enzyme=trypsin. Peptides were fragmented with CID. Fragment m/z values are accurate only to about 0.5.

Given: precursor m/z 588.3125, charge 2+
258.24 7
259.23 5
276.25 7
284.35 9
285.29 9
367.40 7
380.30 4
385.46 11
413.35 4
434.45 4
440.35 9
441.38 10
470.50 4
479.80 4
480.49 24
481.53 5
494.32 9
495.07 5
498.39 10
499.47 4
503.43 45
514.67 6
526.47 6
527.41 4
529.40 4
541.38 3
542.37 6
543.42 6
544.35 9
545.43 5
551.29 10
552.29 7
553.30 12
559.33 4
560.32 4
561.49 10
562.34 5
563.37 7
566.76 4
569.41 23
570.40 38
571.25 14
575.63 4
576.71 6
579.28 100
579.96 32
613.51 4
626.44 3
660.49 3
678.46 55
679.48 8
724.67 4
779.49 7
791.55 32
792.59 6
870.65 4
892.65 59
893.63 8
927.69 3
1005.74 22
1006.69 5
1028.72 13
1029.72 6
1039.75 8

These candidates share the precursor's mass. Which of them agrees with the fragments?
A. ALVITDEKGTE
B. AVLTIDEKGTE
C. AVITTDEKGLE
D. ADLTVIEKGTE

The answer is B.

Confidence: 0.99
Peak labels: 284.35: b_3+ | 367.40: b_4-H2O+ | 385.46: b_4+ | 434.45: y_4+ | 470.50: a_5+ | 480.49: b_5-H2O+ | 481.53: b_5-H2O+ isotope | 498.39: b_5+ | 499.47: b_5+ isotope | 503.43: y_9++ | 563.37: y_5+ | 579.28: p-H2O++ | 613.51: b_6+ | 660.49: y_6-H2O+ | 678.46: y_6+ | 679.48: y_6+ isotope | 791.55: y_7+ | 792.59: y_7+ isotope | 870.65: b_8+ | 892.65: y_8+ | 893.63: y_8+ isotope | 927.69: b_9+ | 1005.74: y_9+ | 1006.69: y_9+ isotope | 1028.72: b_10+ | 1029.72: b_10+ isotope